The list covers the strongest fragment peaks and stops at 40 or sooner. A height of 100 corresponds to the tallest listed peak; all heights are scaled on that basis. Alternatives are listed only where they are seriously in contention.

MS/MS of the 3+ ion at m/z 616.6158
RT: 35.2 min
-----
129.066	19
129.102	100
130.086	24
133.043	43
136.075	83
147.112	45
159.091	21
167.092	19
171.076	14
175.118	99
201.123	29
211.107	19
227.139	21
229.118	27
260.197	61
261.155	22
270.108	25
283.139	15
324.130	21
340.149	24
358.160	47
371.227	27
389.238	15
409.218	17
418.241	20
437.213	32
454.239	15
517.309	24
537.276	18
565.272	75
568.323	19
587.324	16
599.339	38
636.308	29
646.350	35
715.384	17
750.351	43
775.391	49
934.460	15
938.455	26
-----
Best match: [Carbamidomethyl]-HELQANC[Carbamidomethyl]YEEVKDR - toss-up; H[Carbamidomethyl]ELQANC[Carbamidomethyl]YEEVKDR - long shot
The doubt is over which residue is modified.
Peak annotations for the leading candidate:
-----
129.066	19 unassigned
129.102	100 unassigned
130.086	24 unassigned
133.043	43 immonium C(cam)
136.075	83 immonium Y
147.112	45 unassigned
159.091	21 unassigned
167.092	19 a1+
171.076	14 unassigned
175.118	99 y1+
201.123	29 internal EV-CO
211.107	19 internal EV-H2O
227.139	21 unassigned
229.118	27 internal EV
260.197	61 unassigned
261.155	22 unassigned
270.108	25 unassigned
283.139	15 b4++
324.130	21 b2+
340.149	24 internal EEV-H2O
358.160	47 internal EEV
371.227	27 unassigned
389.238	15 unassigned
409.218	17 a3+
418.241	20 y3+
437.213	32 b3+
454.239	15 unassigned
517.309	24 y4+
537.276	18 a4+
565.272	75 b4+
568.323	19 unassigned
587.324	16 unassigned
599.339	38 unassigned
636.308	29 b5+
646.350	35 y5+
715.384	17 unassigned
750.351	43 b6+
775.391	49 y6+
934.460	15 unassigned
938.455	26 y7+
-----

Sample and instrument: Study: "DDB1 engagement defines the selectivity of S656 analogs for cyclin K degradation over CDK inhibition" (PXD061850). Sample: Homo sapiens. Conditions of this sample: strain: OCI-AML5; material: cells. The proteins underwent trypsin digestion. Which instrument and fragmentation? Q Exactive HF and HCD.